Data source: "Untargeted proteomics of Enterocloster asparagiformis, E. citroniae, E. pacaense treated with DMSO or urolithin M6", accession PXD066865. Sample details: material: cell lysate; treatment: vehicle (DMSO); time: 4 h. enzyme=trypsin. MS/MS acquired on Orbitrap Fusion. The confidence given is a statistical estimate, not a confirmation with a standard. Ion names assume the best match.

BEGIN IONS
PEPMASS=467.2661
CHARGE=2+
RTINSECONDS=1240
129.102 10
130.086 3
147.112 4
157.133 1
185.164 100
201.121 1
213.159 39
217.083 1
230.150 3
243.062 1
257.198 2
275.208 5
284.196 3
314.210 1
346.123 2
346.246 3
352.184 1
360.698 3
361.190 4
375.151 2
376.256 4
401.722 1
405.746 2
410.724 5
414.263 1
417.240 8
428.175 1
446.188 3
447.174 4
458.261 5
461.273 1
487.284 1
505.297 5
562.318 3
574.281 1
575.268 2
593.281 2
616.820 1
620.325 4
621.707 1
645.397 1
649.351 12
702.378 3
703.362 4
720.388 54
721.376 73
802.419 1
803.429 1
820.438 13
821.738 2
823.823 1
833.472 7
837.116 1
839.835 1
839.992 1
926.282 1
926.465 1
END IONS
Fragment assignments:
147.112  y1+ +K
275.208  y2+ +K
376.256  y3+ +T
505.297  y4+ +E
620.325  y5+ +D
721.376  y6+ +T
361.190  y6++
820.438  y7+ +V
410.724  y7++
213.159  b2+ +IV
314.210  b3+ +T
129.102  y1-H2O+
130.086  y1-NH3+
257.198  y2-H2O+
487.284  y4-H2O+
703.362  y6-H2O+
352.184  y6-H2O++
802.419  y7-H2O+
401.722  y7-H2O++
185.164  a2+
458.261  p-H2O++
201.121  internal VT
217.083  internal TD
230.150  internal TK
346.123  internal TDE
447.174  internal TDET
Best candidate: IVTDETKK (99%)
Modifications: none | Formula: C40H72N10O15 | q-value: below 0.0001 | Neutral mass: 932.518 Da | Order not fixed by the main ion series: none